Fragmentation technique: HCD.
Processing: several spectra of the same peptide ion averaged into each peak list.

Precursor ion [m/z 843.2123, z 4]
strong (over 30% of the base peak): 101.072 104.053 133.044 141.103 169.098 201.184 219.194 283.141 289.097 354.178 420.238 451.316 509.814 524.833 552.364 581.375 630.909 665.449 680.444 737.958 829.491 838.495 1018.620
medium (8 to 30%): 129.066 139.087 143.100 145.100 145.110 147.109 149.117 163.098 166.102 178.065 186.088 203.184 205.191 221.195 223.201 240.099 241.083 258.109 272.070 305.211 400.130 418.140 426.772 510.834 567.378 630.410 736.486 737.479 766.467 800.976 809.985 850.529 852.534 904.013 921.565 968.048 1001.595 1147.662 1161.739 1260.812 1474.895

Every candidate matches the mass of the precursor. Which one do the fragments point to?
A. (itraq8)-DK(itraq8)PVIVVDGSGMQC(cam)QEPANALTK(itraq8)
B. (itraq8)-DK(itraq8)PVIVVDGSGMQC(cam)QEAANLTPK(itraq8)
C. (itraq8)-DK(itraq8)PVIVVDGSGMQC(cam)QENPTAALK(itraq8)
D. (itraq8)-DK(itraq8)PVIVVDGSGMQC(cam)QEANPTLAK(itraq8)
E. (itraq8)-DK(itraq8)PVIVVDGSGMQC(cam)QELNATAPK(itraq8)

A, which is (itraq8)-DK(itraq8)PVIVVDGSGMQC(cam)QEPANALTK(itraq8).

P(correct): 99%
Peak annotations: 451.316 (y1) | 552.364 (y2) | 665.449 (y3) | 736.486 (y4) | 850.529 (y5) | 921.565 (y6) | 1018.620 (y7) | 509.814 (y7++) | 1147.662 (y8) | 420.238 (b1) | 852.534 (b2) | 426.772 (b2++) | 524.833 (b4++) | 1161.739 (b5) | 581.375 (b5++) | 1260.812 (b6) | 630.909 (b6++) | 680.444 (b7++) | 1474.895 (b8) | 737.958 (b8++) | 766.467 (b9++) | 809.985 (b10++) | 838.495 (b11++) | 904.013 (b12++) | 968.048 (b13++) | 1001.595 (y7-NH3) | 800.976 (b10-H2O++) | 829.491 (b11-H2O++) | 141.103 (int(PA-CO)) | 169.098 (int(PA)) | 186.088 (int(AN)) | 240.099 (int(QE-H2O)) | 258.109 (int(QE)) | 283.141 (int(PAN)) | 289.097 (int(QC(cam))) | 354.178 (int(PANA)) | 400.130 (int(C(cam)QE-H2O)) | 418.140 (int(C(cam)QE)) | 101.072 (Imm-Q) | 104.053 (Imm-M) | 133.044 (Imm-C(cam)) | 305.211 (cleaved tag) | 737.479 (y4 M+1)